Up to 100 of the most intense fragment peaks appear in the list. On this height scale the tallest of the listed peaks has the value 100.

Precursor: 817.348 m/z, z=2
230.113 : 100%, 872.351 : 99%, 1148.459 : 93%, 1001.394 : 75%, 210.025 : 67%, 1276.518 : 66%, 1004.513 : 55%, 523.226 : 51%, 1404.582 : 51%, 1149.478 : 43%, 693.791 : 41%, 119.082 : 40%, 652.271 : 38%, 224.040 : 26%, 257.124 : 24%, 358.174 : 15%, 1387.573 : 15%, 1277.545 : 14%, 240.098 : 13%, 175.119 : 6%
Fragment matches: [(175.119, "y1+"), (523.226, "y4+"), (652.271, "y5+"), (872.351, "y7+"), (1001.394, "y8+"), (1148.459, "y9+"), (1276.518, "y10+"), (1404.582, "y11+"), (230.113, "b2+"), (358.174, "b3+"), (1387.573, "y11-NH3+"), (693.791, "y11-H2O++"), (257.124, "internal QQ")]
Best match: TQQQFEGYESC[+57.0215]TR
ID confidence: secure, 99%
Mods: carbamidomethylation on C11
Chemical formula: C67H100N20O26S
Theoretical neutral mass: 1632.6838 Da
Bonds covered: 8 of 12
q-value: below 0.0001
Species: Pseudomonas putida
Precursor neutral mass: 1632.681 Da

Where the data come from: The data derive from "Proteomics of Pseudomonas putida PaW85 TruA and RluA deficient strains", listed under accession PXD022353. Species: Pseudomonas putida KT2440. The proteins had been digested by trypsin. Acquisition was done on LTQ Orbitrap XL.